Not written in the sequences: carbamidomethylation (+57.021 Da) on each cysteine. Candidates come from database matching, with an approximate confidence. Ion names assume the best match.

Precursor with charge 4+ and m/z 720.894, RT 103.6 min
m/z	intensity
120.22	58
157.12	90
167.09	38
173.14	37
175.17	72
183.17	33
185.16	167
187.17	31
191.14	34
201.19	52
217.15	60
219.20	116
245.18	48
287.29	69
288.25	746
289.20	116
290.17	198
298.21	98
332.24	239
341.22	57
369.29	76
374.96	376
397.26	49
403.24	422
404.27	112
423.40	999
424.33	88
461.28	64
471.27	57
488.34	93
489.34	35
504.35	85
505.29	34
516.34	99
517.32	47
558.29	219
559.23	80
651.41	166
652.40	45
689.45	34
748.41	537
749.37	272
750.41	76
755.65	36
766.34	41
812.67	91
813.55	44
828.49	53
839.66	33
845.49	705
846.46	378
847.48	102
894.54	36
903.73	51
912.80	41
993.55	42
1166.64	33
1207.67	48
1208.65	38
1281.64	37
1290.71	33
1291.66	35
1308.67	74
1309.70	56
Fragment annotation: 423.40 = y7^2+ | 288.25 = y2 | 845.49 = y7 | 748.41 = y6 | 403.24 = y3 or b4 | 846.46 = y7 isotope | 374.96 = y6^2+ | 749.37 = y6 isotope | 332.24 = b3 | 185.16 = b2 | 651.41 = y5 | 516.34 = b5 | 488.34 = a5 | 812.67 = b14^2+ | 157.12 = a2 or y1-H2O | 504.35 = y4 | 175.17 = y1 | 120.22 = Imm-F | 652.40 = y5 isotope | 1281.64 = b11 | 505.29 = y4 isotope | 1166.64 = b10
Putative IDs:
1. IAFALPDKYFDKVDVTVIPPFTDLR (99%)
Elemental formula: C138H210N30O37; Calculated mass: 2879.5473 Da; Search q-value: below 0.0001; Protein match: Triosephosphate isomerase (tpiA, A0QWW4); Species: Mycolicibacterium smegmatis; Residues the ladder does not order: I1-A2, A4-L5, P6-F10, K12-D14, V15-I18, T22-D23

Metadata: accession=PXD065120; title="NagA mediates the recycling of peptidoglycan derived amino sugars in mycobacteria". Organism of origin: Mycolicibacterium smegmatis. The sample: material: whole cells; medium: Middlebrook 7H9; time: mid-exponential phase (OD600 0.8); genotype: nagA deletion mutant. Proteins were cut into peptides with trypsin. The experiment used Orbitrap Fusion as its mass spectrometer. Fragment tolerance: 0.5 m/z.